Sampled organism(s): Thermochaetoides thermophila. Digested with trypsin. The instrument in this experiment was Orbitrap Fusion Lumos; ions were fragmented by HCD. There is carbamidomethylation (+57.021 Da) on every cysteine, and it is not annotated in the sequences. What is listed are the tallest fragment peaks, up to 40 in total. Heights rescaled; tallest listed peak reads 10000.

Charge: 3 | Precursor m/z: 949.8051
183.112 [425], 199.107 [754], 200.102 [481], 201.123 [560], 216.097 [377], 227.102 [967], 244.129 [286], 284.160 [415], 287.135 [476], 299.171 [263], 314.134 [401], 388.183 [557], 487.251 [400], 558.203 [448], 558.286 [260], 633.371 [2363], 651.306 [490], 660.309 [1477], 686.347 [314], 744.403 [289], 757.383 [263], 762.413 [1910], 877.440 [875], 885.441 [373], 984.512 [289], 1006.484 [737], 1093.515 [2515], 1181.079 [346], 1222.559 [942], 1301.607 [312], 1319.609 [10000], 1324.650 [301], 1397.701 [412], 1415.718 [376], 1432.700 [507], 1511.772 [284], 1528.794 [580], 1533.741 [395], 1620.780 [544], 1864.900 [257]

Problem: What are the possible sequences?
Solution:
- VTTNAAQAQVDKSTIPESEDEPFTIR 0.99

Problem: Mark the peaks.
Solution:
* 183.11 = b2-H2O
* 199.11 = int(PE-CO)
* 200.10 = int(AQ)
* 201.12 = b2
* 216.10 = int(TN)
* 227.10 = int(PE)
* 244.13 = int(DK)
* 284.16 = b3-H2O
* 287.14 = int(TNA)
* 299.17 = int(AQV)
* 314.13 = int(PES)
* 388.18 = int(TTNA)
* 487.25 = b5
* 558.20 = int(PESED)
* 558.29 = b6
* 633.37 = y5
* 651.31 = y11-H2O(2+)
* 660.31 = y11(2+)
* 686.35 = b7
* 744.40 = y6-H2O
* 757.38 = b8
* 762.41 = y6
* 877.44 = y7
* 885.44 = b9
* 984.51 = b10
* 1006.48 = y8
* 1093.52 = y9
* 1181.08 = y21(2+)
* 1222.56 = y10
* 1301.61 = y11-H2O
* 1319.61 = y11
* 1397.70 = b14-H2O
* 1415.72 = b14
* 1432.70 = y12
* 1511.77 = b15-NH3
* 1528.79 = b15
* 1533.74 = y13
* 1620.78 = y14

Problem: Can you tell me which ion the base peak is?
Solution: What appears at m/z 1319.609 is y11, namely the last 11 residues (PESEDEPFTIR), charge 1+.

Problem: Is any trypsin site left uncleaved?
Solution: 1 skipped, after K12.

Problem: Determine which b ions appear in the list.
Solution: b2, b5, b6, b7, b8, b9, b10, b14 and b15.

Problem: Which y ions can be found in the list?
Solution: y5, y6, y7, y8, y9, y10, y11, y12, y13, y14 and y21.